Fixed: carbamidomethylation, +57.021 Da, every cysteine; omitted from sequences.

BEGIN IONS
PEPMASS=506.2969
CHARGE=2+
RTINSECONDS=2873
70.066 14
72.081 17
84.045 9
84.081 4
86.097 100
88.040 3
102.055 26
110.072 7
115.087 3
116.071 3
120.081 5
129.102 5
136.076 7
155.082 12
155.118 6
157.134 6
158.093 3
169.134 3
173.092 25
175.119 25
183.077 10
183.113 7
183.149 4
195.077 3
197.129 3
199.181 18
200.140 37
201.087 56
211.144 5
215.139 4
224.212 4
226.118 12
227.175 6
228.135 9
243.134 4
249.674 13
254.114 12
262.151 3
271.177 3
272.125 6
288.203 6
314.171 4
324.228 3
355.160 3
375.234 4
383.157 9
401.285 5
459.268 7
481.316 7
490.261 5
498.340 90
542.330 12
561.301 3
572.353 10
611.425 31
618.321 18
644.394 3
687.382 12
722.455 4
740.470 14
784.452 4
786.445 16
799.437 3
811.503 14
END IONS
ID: EAAELPLLR
How sure: confident, 99%
Other possibilities: nothing close
Mods: none
Error: +3.2 ppm
Explained intensity: 67%
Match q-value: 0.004
Cleavage: one end was not made by the enzyme
Annotated peaks: 70.066: imm. P, 84.045: imm. E-18, 86.097: imm. L/I, 102.055: a1, 158.093: y1-17, 173.092: a2, 175.119: y1, 183.077: b2-18, 183.149: internal LP-28, 199.181: internal LL-28, 201.087: b2, 211.144: internal LP, 215.139: internal EL-28, 227.175: internal LL, 243.134: internal EL, 249.674: y4^2, 254.114: b3-18, 271.177: y2-17, 272.125: b3, 288.203: y2, 314.171: internal AEL, 324.228: internal LPL, 383.157: b4-18, 401.285: y3, 481.316: y4-17, 498.340: y4, 611.425: y5, 722.455: y6-18, 740.470: y6, 811.503: y7

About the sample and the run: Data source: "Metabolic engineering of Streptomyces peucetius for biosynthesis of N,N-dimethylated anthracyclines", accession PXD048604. Organism(s): Streptomyces peucetius subsp. caesius. Peptides were produced with trypsin as the protease. Run on Q Exactive HF, fragmented with HCD.